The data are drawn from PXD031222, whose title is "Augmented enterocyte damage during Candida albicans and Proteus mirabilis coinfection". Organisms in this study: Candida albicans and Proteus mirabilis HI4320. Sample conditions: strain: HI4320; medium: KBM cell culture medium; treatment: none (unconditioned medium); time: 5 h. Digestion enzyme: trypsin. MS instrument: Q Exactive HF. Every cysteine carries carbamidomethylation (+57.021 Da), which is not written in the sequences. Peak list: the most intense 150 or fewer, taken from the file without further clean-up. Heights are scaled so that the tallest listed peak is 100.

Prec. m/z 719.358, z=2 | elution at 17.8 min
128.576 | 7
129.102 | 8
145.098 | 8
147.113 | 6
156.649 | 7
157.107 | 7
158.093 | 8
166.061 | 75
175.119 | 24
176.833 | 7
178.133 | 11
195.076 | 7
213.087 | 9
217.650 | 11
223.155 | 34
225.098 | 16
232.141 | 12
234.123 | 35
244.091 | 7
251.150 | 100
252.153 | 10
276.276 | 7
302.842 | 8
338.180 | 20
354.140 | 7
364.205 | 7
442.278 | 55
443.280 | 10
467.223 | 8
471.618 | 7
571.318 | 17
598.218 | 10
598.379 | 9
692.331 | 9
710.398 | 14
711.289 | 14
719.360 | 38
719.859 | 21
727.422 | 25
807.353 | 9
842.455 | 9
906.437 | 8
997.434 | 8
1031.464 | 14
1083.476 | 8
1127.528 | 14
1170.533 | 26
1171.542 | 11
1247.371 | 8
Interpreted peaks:
y1-H2O: 157.107
y1-NH3: 158.093
y1: 175.119
a2: 223.155
HS internal: 225.098
y2: 232.141
b2: 251.150
b2 iso1: 252.153
b3: 338.180
HSE internal: 354.140
y4: 442.278
y4 iso1: 443.280
b4: 467.223
y5: 598.379
y6-NH3: 710.398
b6: 711.289
precursor^2: 719.360
precursor^2 iso1: 719.859
y6: 727.422
y7: 842.455
y10-NH3: 1170.533
y10-NH3 iso1: 1171.542
Rank 1: IHSEEDERPIGR, 99%
Intensity explained: 59%; Bonds covered: 9 of 11; Protein: DNA-directed RNA polymerase subunit alpha (rpoA, B4F1K9)